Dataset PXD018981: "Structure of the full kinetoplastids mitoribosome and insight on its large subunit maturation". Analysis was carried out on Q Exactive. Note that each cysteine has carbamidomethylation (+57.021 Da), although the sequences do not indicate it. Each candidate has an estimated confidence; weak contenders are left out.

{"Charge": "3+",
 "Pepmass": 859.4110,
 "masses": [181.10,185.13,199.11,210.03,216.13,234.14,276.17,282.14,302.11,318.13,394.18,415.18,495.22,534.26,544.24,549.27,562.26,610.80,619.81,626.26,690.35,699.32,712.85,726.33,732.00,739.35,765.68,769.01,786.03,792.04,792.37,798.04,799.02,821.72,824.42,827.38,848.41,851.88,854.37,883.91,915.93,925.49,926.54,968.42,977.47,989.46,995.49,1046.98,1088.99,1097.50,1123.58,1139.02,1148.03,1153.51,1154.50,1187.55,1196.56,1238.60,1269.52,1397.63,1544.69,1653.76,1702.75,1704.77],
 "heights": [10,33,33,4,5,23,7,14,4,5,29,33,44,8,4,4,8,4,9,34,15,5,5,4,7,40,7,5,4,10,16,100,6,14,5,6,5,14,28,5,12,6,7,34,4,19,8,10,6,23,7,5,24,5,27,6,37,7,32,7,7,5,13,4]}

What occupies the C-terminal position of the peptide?
Lysine (K)

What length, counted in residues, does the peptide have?
Its length is 22 residues.

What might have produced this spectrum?
LAPTSDFKATFKDWNDLMTCSK
Reliability: near certain

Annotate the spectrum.
181.10	int(PT-H2O)
185.13	b2
199.11	int(PT)
216.13	y2-H2O
234.14	y2
276.17	int(FK)
302.11	int(DW)
394.18	y3
495.22	y4
626.26	y5
699.32	y11 2+
739.35	y6
765.68	y19 3+
798.04	y20 3+
821.72	y21 3+
854.37	y7
968.42	y8
1088.99	y18-NH3 2+
1097.50	y18 2+
1139.02	y19-H2O 2+
1148.03	y19 2+
1154.50	y9
1187.55	y20-H2O 2+
1196.56	y20 2+
1269.52	y10
1397.63	y11
1544.69	y12